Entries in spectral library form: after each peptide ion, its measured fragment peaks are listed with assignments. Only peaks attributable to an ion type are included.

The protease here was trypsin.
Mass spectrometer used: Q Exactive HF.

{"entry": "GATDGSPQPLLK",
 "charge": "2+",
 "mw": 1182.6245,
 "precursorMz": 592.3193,
 "productMz": [129.067, 129.103, 130.087, 147.113, 212.104, 230.113, 260.199, 324.231, 470.334, 695.444, 839.500],
 "I": [24, 93, 19, 35, 14, 10, 29, 18, 100, 37, 19],
 "ion": ["b2+", "y1-H2O+", "y1-NH3+", "y1+", "b3-H2O+", "b3+", "y2+", "internal PLL", "y4+", "y6+", "y8+"]}
Match confidence: 99%

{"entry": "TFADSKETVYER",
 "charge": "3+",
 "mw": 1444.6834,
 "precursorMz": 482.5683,
 "productMz": [120.081, 136.076, 158.094, 175.119, 198.124, 216.135, 221.128, 249.123, 304.161, 450.205, 467.227, 566.295, 667.341, 778.369, 796.380, 1011.494],
 "I": [64, 33, 8, 29, 8, 16, 100, 9, 10, 6, 18, 10, 32, 8, 39, 10],
 "ion": ["immonium F", "immonium Y", "y1-NH3+", "y1+", "internal SK-H2O", "internal SK", "a2+", "b2+", "y2+", "y3-NH3+", "y3+", "y4+", "y5+", "y6-H2O+", "y6+", "y8+"]}
Match confidence: 99%